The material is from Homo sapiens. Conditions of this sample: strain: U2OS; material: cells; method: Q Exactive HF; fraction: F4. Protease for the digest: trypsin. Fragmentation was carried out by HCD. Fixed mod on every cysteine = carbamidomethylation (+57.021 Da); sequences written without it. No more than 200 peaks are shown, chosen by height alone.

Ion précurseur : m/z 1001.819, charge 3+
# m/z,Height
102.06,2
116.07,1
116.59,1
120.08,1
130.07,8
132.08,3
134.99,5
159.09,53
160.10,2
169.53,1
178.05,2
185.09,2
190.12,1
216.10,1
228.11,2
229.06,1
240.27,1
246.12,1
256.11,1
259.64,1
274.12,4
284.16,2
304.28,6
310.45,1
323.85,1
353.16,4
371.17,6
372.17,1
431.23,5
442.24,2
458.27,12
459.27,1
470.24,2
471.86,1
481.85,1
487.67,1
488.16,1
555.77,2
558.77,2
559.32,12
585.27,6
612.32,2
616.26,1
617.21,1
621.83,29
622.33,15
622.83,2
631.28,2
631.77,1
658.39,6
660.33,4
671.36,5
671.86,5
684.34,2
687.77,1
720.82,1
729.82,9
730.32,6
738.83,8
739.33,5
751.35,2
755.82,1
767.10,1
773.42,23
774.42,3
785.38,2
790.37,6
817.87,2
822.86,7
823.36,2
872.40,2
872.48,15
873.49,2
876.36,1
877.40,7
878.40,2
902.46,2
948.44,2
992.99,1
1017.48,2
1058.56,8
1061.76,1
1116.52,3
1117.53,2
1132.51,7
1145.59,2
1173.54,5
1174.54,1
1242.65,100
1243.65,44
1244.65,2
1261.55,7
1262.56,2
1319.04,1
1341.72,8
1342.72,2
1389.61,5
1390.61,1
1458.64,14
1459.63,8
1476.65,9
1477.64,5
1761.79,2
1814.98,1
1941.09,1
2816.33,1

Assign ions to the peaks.
y11 = 1242.65; imm. W = 159.09; y11 isotope = 1243.65; y11++ = 621.83; b7 = 773.42; y8 = 872.48; y11++ isotope = 622.33; b13-H2O = 1458.64; y4 = 458.27; y5 = 559.32; b13 = 1476.65; y12 = 1341.72; b13-H2O isotope = 1459.63; y9 = 1058.56; b10 = 1132.51; b11 = 1261.55; y6 = 658.39; PSWVD internal = 585.27; PSW internal = 371.17; y12++ = 671.36; b12 = 1389.61; b4 = 431.23; y12++ isotope = 671.86; b6 = 660.33; SW internal = 274.12; PSW-H2O internal = 353.16; b7 isotope = 774.42; y10 = 1145.59; b3 = 284.16; SWVP internal = 470.24; b15 = 1761.79; y11++ 2nd isotope = 622.83; b8 = 902.46; y8 isotope = 873.49; b9 = 1017.48; b11 isotope = 1262.56; imm. W isotope = 160.10; PSWVDV internal = 684.34; y11 2nd isotope = 1244.65; b2 = 185.09; imm. E = 102.06; y12 isotope = 1342.72; imm. F = 120.08; b12 isotope = 1390.61; PSW internal isotope = 372.17; y4 isotope = 459.27; SW-H2O internal = 256.11; DDEQ internal = 488.16; QS internal = 216.10; SW-CO internal = 246.12

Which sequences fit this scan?
SPVFTQLEDDEQSWVPSWVDVTPVSR
Certainty: near certain

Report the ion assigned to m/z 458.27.
The ion y4 gives the peak at m/z 458.27; it corresponds to the last 4 residues (PVSR), charge 1+.